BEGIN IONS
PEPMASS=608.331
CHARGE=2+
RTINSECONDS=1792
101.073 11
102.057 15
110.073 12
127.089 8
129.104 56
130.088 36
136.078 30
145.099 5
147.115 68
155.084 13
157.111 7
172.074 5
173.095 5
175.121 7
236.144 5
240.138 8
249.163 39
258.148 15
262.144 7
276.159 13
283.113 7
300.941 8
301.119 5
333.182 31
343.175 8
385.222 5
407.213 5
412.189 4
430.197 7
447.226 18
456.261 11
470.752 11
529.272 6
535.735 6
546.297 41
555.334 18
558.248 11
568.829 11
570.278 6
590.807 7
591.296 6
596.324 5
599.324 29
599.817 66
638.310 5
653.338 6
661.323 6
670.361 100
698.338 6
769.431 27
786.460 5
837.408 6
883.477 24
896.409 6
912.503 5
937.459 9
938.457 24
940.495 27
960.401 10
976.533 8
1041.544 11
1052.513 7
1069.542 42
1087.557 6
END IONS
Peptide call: RGEIVDVNGEK
Probability correct: 99%
Bond coverage: 8 of 10 | Order taken from the database: R1-E3
Interpreted peaks: imm E at 102.057, y1-H2O at 129.104, y1-NH3 at 130.088, y1 at 147.115, int NG at 172.074, y2-H2O at 258.148, y2 at 276.159, int NGE at 301.119, y3 at 333.182, b3 at 343.175, b7(2+) at 385.222, y4-NH3 at 430.197, y4 at 447.226, b4 at 456.261, b9(2+) at 470.752, y5-NH3 at 529.272, y5 at 546.297, b5 at 555.334, prec-H2O(2+) at 599.324, prec-NH3(2+) at 599.817, b6-NH3 at 653.338, y6 at 661.323, b6 at 670.361, b7 at 769.431, b8 at 883.477, a9 at 912.503, b9 at 940.495, y10-H2O at 1041.544, b10-NH3 at 1052.513, b10 at 1069.542
Probable co-eluting peptide: AGQDM[Oxidation]QYTMR (2+, m/z 608.77): y1 at 175.121, y3 at 407.213, y4 at 570.278, y5 at 698.338, y7 at 960.401

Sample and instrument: Experimental condition: material: bacterial cells; medium: meat simulation medium; time: exponential growth phase. Cleaved with trypsin. Setup: Q Exactive HF-X, HCD.